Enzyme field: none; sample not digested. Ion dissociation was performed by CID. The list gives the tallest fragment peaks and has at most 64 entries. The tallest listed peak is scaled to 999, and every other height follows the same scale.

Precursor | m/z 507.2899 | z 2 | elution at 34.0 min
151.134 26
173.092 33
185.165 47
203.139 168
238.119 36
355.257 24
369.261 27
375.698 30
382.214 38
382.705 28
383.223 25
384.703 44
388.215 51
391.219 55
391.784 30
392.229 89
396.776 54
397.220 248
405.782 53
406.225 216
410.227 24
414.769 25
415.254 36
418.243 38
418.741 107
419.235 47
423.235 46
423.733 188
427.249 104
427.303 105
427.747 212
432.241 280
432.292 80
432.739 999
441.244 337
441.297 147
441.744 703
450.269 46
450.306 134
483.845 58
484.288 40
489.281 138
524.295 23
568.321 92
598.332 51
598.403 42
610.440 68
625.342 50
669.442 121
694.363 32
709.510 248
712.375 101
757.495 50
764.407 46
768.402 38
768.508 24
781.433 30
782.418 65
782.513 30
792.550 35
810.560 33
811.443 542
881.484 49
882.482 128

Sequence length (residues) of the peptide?
It contains 11 residues.

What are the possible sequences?
1) TPRGGVGSVAL [very high]

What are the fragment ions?
432.739 (b10-H2O++) | 441.744 (b10++) | 811.443 (b9) | 397.220 (b9-H2O++) | 406.225 (b9++) | 203.139 (y2) | 882.482 (b10) | 712.375 (b8) | 568.321 (b6) | 625.342 (b7) | 694.363 (b8-H2O) | 524.295 (int(PRGGVG))
Likely co-fragmented peptide: LPRGSSPSVL (2+, m/z 506.79): 415.254 (y4) | 598.332 (b6) | 782.418 (b8) | 881.484 (b9)